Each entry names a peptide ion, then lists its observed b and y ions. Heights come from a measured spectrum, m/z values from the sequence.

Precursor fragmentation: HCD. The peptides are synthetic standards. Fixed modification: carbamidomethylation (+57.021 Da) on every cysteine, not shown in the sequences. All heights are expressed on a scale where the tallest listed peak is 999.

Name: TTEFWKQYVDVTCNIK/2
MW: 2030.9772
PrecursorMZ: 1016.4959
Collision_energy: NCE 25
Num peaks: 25
147.113 82 y1+
260.197 72 y2+
332.145 82 b3+
374.240 113 y3+
479.214 258 b4+
534.270 134 y4+
635.318 566 y5+
665.293 474 b5+
684.353 113 y11++
734.387 649 y6+
777.393 402 y12++
849.413 484 y7+
850.927 546 y13++
915.448 299 y14++
921.446 494 b7+
943.443 299 b15++
948.482 433 y8+
1084.510 340 b8+
1111.545 639 y9+
1183.578 330 b9+
1239.604 999 y10+
1298.605 319 b10+
1367.699 443 y11+
1397.674 319 b11+
1553.778 103 y12+

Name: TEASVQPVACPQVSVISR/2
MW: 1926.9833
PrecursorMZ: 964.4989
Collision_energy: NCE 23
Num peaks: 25
175.119 20 y1+
231.098 30 b2+
262.151 40 y2+
302.135 50 b3+
375.235 60 y3+
389.167 60 b4+
474.303 10 y4+
488.235 140 b5+
561.336 100 y5+
616.294 370 b6+
656.856 110 y12++
720.885 190 y13++
770.419 30 y14++
812.415 70 b8+
813.935 60 y15++
849.454 80 y16++
883.452 70 b9+
885.515 230 y8+
1043.483 80 b10+
1045.546 190 y9+
1116.583 180 y10+
1215.651 30 y11+
1312.704 999 y12+
1367.662 40 b13+
1440.763 190 y13+

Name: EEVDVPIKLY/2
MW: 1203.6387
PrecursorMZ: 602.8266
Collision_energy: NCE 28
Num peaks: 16
182.081 130 y1+
259.092 380 b2+
295.165 80 y2+
317.202 40 y5++
358.161 60 b3+
366.736 20 y6++
423.260 240 y3+
473.188 180 b4+
536.344 30 y4+
572.256 80 b5+
633.397 999 y5+
732.465 120 y6+
782.393 10 b7+
847.492 170 y7+
946.561 130 y8+
1023.572 40 b9+

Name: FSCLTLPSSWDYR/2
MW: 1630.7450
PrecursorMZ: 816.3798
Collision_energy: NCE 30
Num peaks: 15
175.119 20 y1+
235.108 20 b2+
338.182 170 y2+
395.138 90 b3+
453.209 20 y3+
508.222 20 b4+
609.270 30 b5+
722.354 20 b6+
726.321 20 y5+
813.353 30 y6+
910.405 999 y7+
1023.489 210 y8+
1124.537 300 y9+
1237.621 80 y10+
1397.652 10 y11+

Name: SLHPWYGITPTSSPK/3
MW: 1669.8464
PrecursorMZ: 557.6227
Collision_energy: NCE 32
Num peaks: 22
147.113 40 y1+
201.123 30 b2+
244.166 180 y2+
308.669 480 y6++
331.198 60 y3+
338.182 300 b3+
359.193 150 y7++
418.230 110 y4+
421.203 80 b7++
435.235 30 b4+
477.745 20 b8++
519.277 190 y5+
528.269 70 b9++
616.330 999 y6+
621.314 70 b5+
717.378 300 y7+
784.378 60 b6+
830.462 20 y8+
841.399 450 b7+
887.483 50 y9+
954.483 200 b8+
1055.531 20 b9+

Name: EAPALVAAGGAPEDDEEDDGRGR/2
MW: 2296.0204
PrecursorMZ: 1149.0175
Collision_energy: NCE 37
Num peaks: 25
175.119 120 y1+
201.087 140 b2+
232.140 210 y2+
298.140 240 b3+
369.177 410 b4+
445.263 999 y4+
482.261 500 b5+
560.290 410 y5+
581.329 270 b6+
652.366 160 b7+
695.279 70 y12++
723.404 90 b8+
730.798 40 y13++
759.309 130 y14++
780.425 50 b9+
787.819 100 y15++
823.338 60 y16++
858.856 100 y17++
933.402 190 y8+
964.933 50 y19++
1048.429 160 y9+
1048.978 200 y21++
1084.496 90 y22++
1163.456 60 y10+
1389.551 40 y12+

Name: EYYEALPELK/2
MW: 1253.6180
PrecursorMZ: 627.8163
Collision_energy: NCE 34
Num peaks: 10
147.113 70 y1+
260.197 300 y2+
293.113 410 b2+
389.239 40 y3+
456.177 20 b3+
486.292 999 y4+
599.376 170 y5+
670.413 340 y6+
799.456 250 y7+
962.519 200 y8+

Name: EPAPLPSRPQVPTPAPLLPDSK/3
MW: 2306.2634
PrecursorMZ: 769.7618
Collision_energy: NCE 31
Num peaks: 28
147.113 50 y1+
227.103 140 b2+
234.145 390 y2+
298.140 60 b3+
385.226 260 y7++
395.193 20 b4+
420.745 10 y8++
446.225 999 y4+
469.271 170 y9++
508.277 10 b5+
519.795 20 y10++
559.309 190 y5+
568.322 50 y11++
672.393 60 y6+
769.445 619 y7+
808.462 20 y15++
840.483 80 y8+
851.978 20 y16++
900.504 759 y17++
937.535 410 y9+
957.046 60 y18++
1005.573 330 y19++
1038.583 50 y10+
1041.091 70 y20++
1135.636 230 y11+
1172.642 30 b11+
1370.743 10 b13+
1459.816 20 y14+

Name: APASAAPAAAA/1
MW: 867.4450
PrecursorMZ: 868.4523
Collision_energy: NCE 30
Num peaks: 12
169.097 150 b2+
240.134 410 b3+
327.166 350 b4+
398.203 609 b5+
400.219 370 y5+
469.241 280 b6+
471.256 999 y6+
542.293 130 y7+
566.293 260 b7+
637.330 360 b8+
708.367 430 b9+
779.405 220 b10+

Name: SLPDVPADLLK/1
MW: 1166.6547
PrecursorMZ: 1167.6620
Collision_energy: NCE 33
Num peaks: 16
147.113 30 y1+
201.123 30 b2+
260.197 30 y2+
373.281 80 y3+
413.203 50 b4+
488.308 90 y4+
512.271 80 b5+
559.345 20 y5+
656.398 999 y6+
680.361 40 b7+
755.466 260 y7+
795.388 30 b8+
908.472 50 b9+
967.546 380 y9+
1021.556 20 b10+
1080.630 10 y10+

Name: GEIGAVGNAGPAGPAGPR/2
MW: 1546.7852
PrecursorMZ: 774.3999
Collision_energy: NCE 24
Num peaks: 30
187.071 40 b2+
272.172 50 y2+
300.155 60 b3+
329.193 140 y3+
357.177 60 b4+
428.214 260 b5+
497.283 110 y5+
511.262 20 y12++
527.282 330 b6+
554.305 220 y6+
560.797 100 y13++
584.304 70 b7+
596.315 60 y14++
624.826 200 y15++
681.368 250 y16++
698.347 60 b8+
722.394 350 y8+
769.384 210 b9+
779.416 789 y9+
826.405 70 b10+
850.453 270 y10+
964.496 230 y11+
994.495 50 b12+
1021.517 999 y12+
1051.517 30 b13+
1120.586 290 y13+
1191.623 50 y14+
1219.607 40 b15+
1248.644 80 y15+
1276.628 20 b16+

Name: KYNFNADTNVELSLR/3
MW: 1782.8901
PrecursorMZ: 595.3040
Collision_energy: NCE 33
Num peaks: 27
136.074 70 imm(Y)
175.119 330 y1+
244.663 20 y4++
288.203 100 y2+
292.166 40 b2+
334.164 50 b5++
358.719 10 y6++
369.682 20 b6++
375.235 430 y3+
406.208 80 b3+
427.196 30 b7++
477.719 40 b8++
488.319 819 y4+
534.741 10 b9++
553.277 100 b4+
584.275 50 b10++
617.362 999 y5+
667.320 70 b5+
716.430 230 y6+
738.357 80 b6+
830.473 100 y7+
853.384 160 b7+
931.521 40 y8+
954.432 40 b8+
1046.548 10 y9+
1068.474 120 b9+
1167.543 10 b10+